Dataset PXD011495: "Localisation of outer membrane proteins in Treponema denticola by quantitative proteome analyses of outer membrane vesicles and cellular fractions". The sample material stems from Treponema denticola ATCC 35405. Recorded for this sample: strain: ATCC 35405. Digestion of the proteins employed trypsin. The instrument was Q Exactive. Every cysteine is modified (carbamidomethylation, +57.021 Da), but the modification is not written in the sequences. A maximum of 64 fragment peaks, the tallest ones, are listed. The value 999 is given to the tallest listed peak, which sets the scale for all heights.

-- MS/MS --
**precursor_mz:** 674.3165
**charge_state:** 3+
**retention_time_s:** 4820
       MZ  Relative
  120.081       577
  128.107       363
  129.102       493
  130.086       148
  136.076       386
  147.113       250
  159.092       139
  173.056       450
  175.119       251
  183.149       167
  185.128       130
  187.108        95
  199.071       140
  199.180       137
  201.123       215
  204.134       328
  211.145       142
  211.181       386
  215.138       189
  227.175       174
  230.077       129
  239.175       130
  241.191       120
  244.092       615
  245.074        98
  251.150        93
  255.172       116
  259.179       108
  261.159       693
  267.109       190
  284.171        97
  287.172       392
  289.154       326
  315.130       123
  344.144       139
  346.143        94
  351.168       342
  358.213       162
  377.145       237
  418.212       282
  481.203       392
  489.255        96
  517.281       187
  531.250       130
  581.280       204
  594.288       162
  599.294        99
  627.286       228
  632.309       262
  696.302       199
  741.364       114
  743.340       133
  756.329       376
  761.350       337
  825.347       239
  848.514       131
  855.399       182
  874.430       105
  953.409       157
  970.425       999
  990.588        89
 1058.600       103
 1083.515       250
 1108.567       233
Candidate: NDFLHEVDIIEDVMM(ox)GK (prob. 0.90); else NDFLHEVDIIEDVM(ox)MGK (prob. 0.05)
Positional isomers that this scan does not fully resolve.
Modified residues: oxidation on M15; Molecular formula: C87H137N21O30S2; Calculated monoisotopic mass: 2019.9282 Da; Explained intensity: 50%; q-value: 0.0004; Source protein: Phenylalanine--tRNA ligase beta subunit (pheT, Q73LD8); Location: 356-372; Species: Treponema denticola; Measured neutral mass: 2019.928 Da
Marked peaks for the leading candidate:
120.081  immonium F
129.102  y(1)-H2O
130.086  y(1)-NH3
147.113  y(1)
187.108  y(2)-NH3
204.134  y(2)
230.077  b(2)
287.172  y(3)-CH4SO
344.144  int. EVD
346.143  int. DVM
351.168  y(3)
377.145  b(3)
418.212  y(4)-CH4SO
481.203  int. HEVD
517.281  y(5)-CH4SO
581.280  y(5)
599.294  a(5)
627.286  b(5)
632.309  y(6)-CH4SO
696.302  y(6)
756.329  b(6)
761.350  y(7)-CH4SO
825.347  y(7)
855.399  b(7)
874.430  y(8)-CH4SO
970.425  b(8)
1083.515  b(9)